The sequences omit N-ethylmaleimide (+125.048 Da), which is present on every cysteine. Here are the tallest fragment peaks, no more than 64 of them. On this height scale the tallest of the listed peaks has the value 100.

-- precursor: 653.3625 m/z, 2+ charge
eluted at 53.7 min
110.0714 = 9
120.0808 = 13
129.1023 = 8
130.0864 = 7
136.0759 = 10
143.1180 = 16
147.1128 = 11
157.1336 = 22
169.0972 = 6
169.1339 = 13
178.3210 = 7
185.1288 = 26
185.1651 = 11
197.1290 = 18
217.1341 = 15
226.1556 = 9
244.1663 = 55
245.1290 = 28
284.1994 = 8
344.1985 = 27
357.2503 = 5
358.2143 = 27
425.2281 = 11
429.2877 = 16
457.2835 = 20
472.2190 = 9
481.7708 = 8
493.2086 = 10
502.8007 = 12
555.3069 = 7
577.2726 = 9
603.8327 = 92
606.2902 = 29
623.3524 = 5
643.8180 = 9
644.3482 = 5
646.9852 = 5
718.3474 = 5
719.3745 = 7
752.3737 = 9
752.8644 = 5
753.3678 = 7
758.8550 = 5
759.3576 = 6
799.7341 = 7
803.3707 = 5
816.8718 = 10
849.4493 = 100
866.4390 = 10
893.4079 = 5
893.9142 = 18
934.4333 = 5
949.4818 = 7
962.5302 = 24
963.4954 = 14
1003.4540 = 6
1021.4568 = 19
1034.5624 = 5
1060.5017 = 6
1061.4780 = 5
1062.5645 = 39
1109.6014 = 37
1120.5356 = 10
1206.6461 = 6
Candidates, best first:
- VPFLPEHEIPK (0.50)
- VPFLPEHELPK (0.50)
Measured neutral mass: 1304.710 Da
Peak labels under the best match:
  110.0714 immonium H
  120.0808 immonium F
  129.1023 y1-H2O
  130.0864 y1-NH3
  147.1128 y1
  169.1339 a2
  197.1290 b2
  217.1341 PF-CO internal
  226.1556 y2-H2O
  244.1663 y2
  245.1290 PF internal
  344.1985 b3
  357.2503 y3
  358.2143 PFL internal
  425.2281 y7 2+
  429.2877 a4
  457.2835 b4
  481.7708 y8 2+
  493.2086 PEHE internal
  555.3069 y9 2+
  603.8327 y10 2+
  606.2902 PEHEI internal
  623.3524 y5
  849.4493 y7
  949.4818 b8
  962.5302 y8
  1062.5645 b9
  1109.6014 y9
  1206.6461 y10

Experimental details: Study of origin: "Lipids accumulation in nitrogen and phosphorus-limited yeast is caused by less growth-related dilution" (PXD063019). Species listed for the study: Yarrowia lipolytica and Rhodotorula toruloides. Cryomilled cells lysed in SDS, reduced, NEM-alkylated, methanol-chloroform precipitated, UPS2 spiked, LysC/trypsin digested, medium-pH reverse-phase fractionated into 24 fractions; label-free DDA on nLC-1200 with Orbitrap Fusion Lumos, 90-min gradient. Recorded for this sample: strain: IFO0880; material: cells; method: label-free data-dependent acquisition, Orbitrap Fusion Lumos. The enzyme used for digestion was trypsin. Precursor fragmentation: HCD.